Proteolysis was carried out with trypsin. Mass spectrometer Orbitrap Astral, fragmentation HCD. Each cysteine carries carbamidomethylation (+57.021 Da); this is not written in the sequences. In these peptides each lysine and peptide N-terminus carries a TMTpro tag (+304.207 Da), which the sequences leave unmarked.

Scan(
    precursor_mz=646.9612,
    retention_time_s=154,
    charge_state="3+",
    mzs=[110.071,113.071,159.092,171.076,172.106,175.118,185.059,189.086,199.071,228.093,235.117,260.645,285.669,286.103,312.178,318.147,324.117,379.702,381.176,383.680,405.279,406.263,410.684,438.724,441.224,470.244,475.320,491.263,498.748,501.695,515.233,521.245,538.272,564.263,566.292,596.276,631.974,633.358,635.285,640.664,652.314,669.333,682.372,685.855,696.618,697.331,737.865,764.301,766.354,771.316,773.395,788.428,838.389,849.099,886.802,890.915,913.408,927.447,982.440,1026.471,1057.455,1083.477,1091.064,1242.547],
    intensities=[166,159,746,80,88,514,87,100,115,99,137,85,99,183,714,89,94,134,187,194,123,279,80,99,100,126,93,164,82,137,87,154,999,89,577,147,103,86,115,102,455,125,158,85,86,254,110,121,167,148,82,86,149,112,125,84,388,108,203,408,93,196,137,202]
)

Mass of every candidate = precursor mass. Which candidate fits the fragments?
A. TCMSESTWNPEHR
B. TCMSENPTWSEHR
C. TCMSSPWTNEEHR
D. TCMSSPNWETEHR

Answer: A

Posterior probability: 99%
Annotated peaks: 538.272 (y4), 159.092 (immonium W), 312.178 (y2), 566.292 (b2), 175.118 (y1), 652.314 (y5), 1026.471 (y8), 913.408 (b5), 406.263 (b1), 697.331 (b3), 982.440 (b6-18), 1242.547 (y10), 1083.477 (b7-18), 766.354 (b4-18), 110.071 (immonium H), 521.245 (y4-17), 838.389 (y6), 669.333 (a3), 635.285 (y5-17), 441.224 (y3), 189.086 (internal ST), 318.147 (y5-17(2+)), 171.076 (internal ST-18)